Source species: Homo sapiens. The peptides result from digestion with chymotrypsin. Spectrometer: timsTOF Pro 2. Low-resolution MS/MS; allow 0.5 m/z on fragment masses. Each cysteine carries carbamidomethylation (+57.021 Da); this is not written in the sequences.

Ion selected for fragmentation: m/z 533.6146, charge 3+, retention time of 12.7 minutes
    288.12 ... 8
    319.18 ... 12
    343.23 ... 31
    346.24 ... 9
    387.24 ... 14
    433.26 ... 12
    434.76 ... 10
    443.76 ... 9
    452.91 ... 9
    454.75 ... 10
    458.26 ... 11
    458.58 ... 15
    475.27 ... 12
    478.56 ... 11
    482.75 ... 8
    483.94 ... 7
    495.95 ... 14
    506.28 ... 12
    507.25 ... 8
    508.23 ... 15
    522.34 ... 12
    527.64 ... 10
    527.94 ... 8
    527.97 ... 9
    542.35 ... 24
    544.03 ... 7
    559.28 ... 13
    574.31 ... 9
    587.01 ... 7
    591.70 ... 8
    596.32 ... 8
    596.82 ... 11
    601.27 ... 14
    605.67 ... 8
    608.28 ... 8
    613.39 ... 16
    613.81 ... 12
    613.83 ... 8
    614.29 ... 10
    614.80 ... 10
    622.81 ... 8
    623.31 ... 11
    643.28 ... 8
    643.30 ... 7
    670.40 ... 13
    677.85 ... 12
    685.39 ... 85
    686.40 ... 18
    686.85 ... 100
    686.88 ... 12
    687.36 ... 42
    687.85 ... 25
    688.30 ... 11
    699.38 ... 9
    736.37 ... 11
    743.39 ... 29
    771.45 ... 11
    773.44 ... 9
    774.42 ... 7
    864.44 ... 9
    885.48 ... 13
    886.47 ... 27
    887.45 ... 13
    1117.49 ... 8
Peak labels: y2 at 319.18, y3 at 475.27, y5 at 685.39, y5++ at 343.23, y8 at 886.47, y8++ at 443.76, y11++ at 622.81, y12++ at 686.85, y12+++ at 458.58, y13++ at 743.39, b10++ at 506.28, y11-H2O++ at 613.83, prec-H2O+++ at 527.64, y5 M+1 at 686.40, y8 M+1 at 887.45
Candidates: {"LIKQDDGGSPIRHY": "99%"}
Elemental formula: C70H111N21O22
Matched intensity: 41%
Cleavages seen: 8 of 13
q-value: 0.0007
Protein's organism: Homo sapiens
Observed mass: 1597.822 Da
Residues whose order the peaks leave open: Q4-D6, G7-S9, H13-Y14